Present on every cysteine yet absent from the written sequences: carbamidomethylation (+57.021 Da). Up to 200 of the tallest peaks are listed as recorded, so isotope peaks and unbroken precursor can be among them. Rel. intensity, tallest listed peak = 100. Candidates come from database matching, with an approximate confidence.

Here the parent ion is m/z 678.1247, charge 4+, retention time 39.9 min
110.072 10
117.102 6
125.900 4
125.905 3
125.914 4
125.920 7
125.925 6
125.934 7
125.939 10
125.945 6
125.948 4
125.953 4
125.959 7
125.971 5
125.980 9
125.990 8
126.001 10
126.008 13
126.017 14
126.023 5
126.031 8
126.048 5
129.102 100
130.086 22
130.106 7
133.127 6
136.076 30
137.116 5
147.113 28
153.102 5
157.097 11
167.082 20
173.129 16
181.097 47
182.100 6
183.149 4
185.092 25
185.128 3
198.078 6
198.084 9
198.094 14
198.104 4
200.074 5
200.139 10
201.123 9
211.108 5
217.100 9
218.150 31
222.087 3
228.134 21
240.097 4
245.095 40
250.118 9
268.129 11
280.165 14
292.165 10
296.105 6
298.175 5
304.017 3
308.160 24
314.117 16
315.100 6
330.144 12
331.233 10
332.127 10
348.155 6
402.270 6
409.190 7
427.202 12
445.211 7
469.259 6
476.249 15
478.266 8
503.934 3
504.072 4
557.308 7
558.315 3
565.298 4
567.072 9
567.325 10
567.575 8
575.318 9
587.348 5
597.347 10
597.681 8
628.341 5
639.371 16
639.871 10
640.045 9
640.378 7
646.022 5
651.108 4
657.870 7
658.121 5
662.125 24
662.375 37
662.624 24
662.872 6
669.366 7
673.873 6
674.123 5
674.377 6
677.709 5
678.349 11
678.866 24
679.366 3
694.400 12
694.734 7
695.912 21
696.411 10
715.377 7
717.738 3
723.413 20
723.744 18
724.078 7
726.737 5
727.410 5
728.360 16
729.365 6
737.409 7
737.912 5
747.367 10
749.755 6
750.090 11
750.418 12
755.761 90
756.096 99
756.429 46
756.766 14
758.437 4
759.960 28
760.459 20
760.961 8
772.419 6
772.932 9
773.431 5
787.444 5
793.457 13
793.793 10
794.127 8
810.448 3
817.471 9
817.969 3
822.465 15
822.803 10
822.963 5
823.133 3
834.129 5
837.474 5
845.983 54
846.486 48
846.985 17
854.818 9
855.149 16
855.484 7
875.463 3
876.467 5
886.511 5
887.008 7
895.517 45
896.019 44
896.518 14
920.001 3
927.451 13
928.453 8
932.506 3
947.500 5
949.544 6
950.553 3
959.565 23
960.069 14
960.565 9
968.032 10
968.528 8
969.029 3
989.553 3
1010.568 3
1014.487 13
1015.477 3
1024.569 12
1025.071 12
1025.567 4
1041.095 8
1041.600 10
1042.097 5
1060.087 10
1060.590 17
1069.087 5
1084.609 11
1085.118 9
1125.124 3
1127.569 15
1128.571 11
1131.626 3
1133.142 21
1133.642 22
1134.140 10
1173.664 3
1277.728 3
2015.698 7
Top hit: M(ox)PSLPSYKVGDKIATRKAYGQALAK
Confidence: 0.99
Molecular formula: C121H201N33O35S
Precursor error: +0.5 ppm
Intensity explained: 70%
Taxon: Homo sapiens
Stretches of unproven order: A14-R16, K17-Y19, G20-Q21
Interpreted peaks: 129.102 (y1-H2O), 756.096 (y21+++ 13C), 755.761 (y21+++), 845.983 (y16++), 846.486 (y16++ 13C), 181.097 (b2-CH4SO), 756.429 (y21+++ 13C2), 895.517 (y17++), 896.019 (y17++ 13C), 245.095 (b2), 662.375 (prec-CH4SO++++ 13C), 218.150 (y2), 136.076 (Y immonium), 759.960 (y14++), 147.113 (y1), 185.092 (int PS), 662.624 (prec-CH4SO++++ 13C2), 662.125 (prec-CH4SO++++), 959.565 (y18++), 130.086 (y1-NH3), 1133.642 (y21++ 13C), 695.912 (y13++), 1133.142 (y21++), 167.082 (int PS-H2O), 760.459 (y14++ 13C), 723.413 (y20+++), 723.744 (y20+++ 13C), 846.985 (y16++ 13C2), 855.149 (y24+++ 13C), 728.360 (b7-CH4SO), 639.371 (y12++), 314.117 (b3-H2O), 1127.569 (b11-CH4SO), 822.465 (y23+++), 476.249 (int PSYK), 280.165 (int PSL-H2O), 756.766 (y21+++ 13C3), 896.518 (y17++ 13C2), 960.069 (y18++ 13C), 793.457 (y22+++), 427.202 (b4-H2O), 330.144 (int PSY-H2O), 694.400 (y19+++), 1128.571 (b11-CH4SO 13C), 1084.609 (y20++), 157.097 (int VG), 268.129 (b3-CH4SO), 822.803 (y23+++ 13C), 331.233 (y3), 597.347 (y17+++), 696.411 (y13++ 13C), 1041.600 (y19++ 13C), 292.165 (int YK), 200.139 (y2-H2O), 332.127 (b3), 793.793 (y22+++ 13C), 639.871 (y12++ 13C), 1134.140 (y21++ 13C2), 201.123 (y2-NH3), 1085.118 (y20++ 13C), 854.818 (y24+++), 960.565 (y18++ 13C2), 217.100 (a2), 575.318 (int PSYKV), 817.471 (y15++), 640.045 (y18+++), 597.681 (y17+++ 13C), 794.127 (y22+++ 13C2), 478.266 (b5-CH4SO), 1041.095 (y19++), 760.961 (y14++ 13C2), 694.734 (y19+++ 13C), 724.078 (y20+++ 13C2), 855.484 (y24+++ 13C2), 640.378 (y18+++ 13C), 887.008 (y17-NH3++), 130.106 (y1-H2O 13C), 445.211 (b4), 729.365 (b7-CH4SO 13C), 402.270 (y4), 348.155 (int PSY), 674.377 (prec-NH3++++ 13C2), 662.872 (prec-CH4SO++++ 13C3), 949.544 (y9), 673.873 (prec-NH3++++), 182.100 (b2-CH4SO 13C), 1042.097 (y19++ 13C2), 298.175 (int PSL), 587.348 (y6), 837.474 (y16-NH3++), 674.123 (prec-NH3++++ 13C), 886.511 (y17-H2O++), 565.298 (b6-CH4SO), 817.969 (y15++ 13C), 950.553 (y9 13C), 1277.728 (y12), 185.128 (int IA), 823.133 (y23+++ 13C2)

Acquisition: The sample material stems from Homo sapiens. Experimental condition: strain: DG75; material: Burkitt lymphoma cells; extract: phosphotyrosine enrichment; method: Q Exactive LC-MS/MS. Digestion of the proteins employed trypsin. Peptides were fragmented with HCD.